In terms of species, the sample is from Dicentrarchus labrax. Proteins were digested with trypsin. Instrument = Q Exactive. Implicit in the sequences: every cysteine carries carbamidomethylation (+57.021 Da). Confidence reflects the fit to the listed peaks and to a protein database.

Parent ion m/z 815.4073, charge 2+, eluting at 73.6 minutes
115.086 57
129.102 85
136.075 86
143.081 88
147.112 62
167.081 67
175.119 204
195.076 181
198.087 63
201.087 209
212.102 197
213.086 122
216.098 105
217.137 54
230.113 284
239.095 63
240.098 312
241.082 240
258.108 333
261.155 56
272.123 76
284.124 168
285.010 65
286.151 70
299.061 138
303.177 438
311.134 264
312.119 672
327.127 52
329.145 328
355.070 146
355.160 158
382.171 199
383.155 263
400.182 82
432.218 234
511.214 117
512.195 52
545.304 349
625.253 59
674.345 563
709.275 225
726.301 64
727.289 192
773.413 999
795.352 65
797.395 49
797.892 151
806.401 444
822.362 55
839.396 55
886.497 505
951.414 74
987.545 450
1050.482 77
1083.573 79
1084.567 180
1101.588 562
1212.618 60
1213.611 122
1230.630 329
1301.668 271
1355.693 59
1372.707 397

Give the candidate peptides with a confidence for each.
QEAAENTIVELEQR
Conf.: 99%
Also possible: nothing close

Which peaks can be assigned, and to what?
{"175.12": "y1", "303.18": "y2", "432.22": "y3", "545.30": "y4", "674.35": "y5", "773.41": "y6", "886.50": "y7", "987.55": "y8", "1101.59": "y9", "1230.63": "y10", "1301.67": "y11", "1372.71": "y12", "258.11": "b2", "329.15": "b3", "400.18": "b4", "286.15": "y2-NH3", "1083.57": "y9-H2O", "1084.57": "y9-NH3", "1212.62": "y10-H2O", "1213.61": "y10-NH3", "240.10": "b2-H2O", "241.08": "b2-NH3", "311.13": "b3-H2O", "312.12": "b3-NH3", "382.17": "b4-H2O", "383.16": "b4-NH3", "511.21": "b5-H2O", "512.20": "b5-NH3", "625.25": "b6-H2O", "726.30": "b7-H2O", "727.29": "b7-NH3", "839.40": "b8-H2O", "230.11": "a2", "806.40": "p-H2O++", "115.09": "AA-CO internal", "143.08": "AA internal", "198.09": "NT-H2O internal", "201.09": "EA internal", "216.10": "NT internal", "272.12": "EAA internal"}

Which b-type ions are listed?
b2, b3 and b4.

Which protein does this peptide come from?
Ribosome binding protein 1a (A0A8C4DB07), residues 726 to 739 (shared; other genes: 1).

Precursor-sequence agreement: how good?
Since the calculated m/z is 815.4076, the error works out to -0.3 ppm.